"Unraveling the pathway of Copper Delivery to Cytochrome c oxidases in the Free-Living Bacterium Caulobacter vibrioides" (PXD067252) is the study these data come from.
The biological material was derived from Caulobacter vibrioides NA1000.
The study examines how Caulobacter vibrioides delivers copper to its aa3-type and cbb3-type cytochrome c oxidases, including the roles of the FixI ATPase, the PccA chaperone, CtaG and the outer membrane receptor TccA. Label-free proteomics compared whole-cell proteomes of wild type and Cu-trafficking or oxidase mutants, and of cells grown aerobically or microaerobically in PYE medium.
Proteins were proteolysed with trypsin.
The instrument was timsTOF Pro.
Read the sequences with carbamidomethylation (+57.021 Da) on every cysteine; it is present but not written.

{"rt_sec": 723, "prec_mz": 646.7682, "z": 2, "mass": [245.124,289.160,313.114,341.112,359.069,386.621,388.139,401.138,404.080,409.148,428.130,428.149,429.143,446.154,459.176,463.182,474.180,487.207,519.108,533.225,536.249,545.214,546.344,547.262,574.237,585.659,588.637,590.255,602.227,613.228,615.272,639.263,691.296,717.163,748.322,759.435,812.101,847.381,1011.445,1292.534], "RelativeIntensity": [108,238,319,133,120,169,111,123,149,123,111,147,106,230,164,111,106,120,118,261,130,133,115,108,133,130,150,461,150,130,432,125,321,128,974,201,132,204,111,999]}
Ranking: {"ESNDVGTGDENR": "99%"}
Molecular formula: C48H77N17O25 | Monoisotopic mass: 1291.5277 Da | Precursor mass error: -4.5 ppm | Intensity explained: 53% | Measured neutral mass: 1291.522 Da | Residues whose order the peaks leave open: E1-D4, D9-E10, N11-R12
Annotation: y2 (289.160), y4 (533.225), y5 (590.255), y6 (691.296), y7 (748.322), y8 (847.381), b4 (446.154), b5 (545.214), b6 (602.227), b3-H2O (313.114), b4-H2O (428.149), prec (1292.534)